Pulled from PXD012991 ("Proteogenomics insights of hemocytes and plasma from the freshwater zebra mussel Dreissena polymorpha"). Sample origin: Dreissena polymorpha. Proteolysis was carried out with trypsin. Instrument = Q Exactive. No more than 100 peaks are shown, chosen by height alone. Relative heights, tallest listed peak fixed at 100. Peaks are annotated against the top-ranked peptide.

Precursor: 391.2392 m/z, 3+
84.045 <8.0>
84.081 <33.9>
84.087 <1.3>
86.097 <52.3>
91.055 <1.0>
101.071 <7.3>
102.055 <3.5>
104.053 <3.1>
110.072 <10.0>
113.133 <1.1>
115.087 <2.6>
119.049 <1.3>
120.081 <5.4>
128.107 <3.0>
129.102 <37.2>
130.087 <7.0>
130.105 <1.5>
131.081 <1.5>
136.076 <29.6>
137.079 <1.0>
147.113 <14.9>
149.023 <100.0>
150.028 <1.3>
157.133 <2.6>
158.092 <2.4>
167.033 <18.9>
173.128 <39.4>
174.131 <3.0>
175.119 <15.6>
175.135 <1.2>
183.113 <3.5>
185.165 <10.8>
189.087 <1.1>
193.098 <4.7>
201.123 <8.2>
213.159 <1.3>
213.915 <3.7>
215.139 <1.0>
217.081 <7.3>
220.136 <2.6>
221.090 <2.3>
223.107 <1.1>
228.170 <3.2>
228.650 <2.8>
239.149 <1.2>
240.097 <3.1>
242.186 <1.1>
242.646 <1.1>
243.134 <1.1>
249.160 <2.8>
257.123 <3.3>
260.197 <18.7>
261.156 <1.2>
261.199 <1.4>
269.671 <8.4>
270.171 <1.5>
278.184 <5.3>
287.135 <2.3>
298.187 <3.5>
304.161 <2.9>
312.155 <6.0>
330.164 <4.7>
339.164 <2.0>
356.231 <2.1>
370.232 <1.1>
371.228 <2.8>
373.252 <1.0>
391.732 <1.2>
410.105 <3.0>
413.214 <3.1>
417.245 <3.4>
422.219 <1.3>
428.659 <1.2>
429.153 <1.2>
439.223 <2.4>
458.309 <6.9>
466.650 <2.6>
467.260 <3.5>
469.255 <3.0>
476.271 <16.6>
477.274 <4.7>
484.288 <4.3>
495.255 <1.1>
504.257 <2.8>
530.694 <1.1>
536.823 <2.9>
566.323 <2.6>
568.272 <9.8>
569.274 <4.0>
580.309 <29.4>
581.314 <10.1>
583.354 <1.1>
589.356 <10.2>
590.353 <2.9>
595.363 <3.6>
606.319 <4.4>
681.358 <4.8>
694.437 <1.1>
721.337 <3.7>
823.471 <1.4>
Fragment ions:
mz,ion
147.113,y1 +K
260.197,y2 +I
476.271,y4 +SE
589.356,y5 +I
536.823,y9++
228.170,b2 +VK
356.231,b3 +Q
484.288,b4 +Q
242.646,b4++
583.354,b5 +V
129.102,y1-H2O
130.087,y1-NH3
242.186,y2-H2O
371.228,y3-H2O
467.260,b4-NH3
566.323,b5-NH3
312.155,int(ISE-H2O)
330.164,int(ISE)
84.045,immonium E-H2O
84.081,immonium K-NH3
86.097,immonium L/I
101.071,immonium Q
102.055,immonium E
130.105,y1-H2O iso1
261.199,y2 iso1
477.274,y4 iso1
Suggested sequence: VKQQVISEIK
Reliability: 0.99
Chemical formula: C52H94N14O16
Calculated monoisotopic mass: 1170.6972 Da
Share of listed intensity explained: 36%
Protein match: Ras GTPase-activating-like protein IQGAP1 (DPMN_106592, A0A9D4K591)
Protein's organism: Dreissena polymorpha
Order not fixed by the main ion series: S7-E8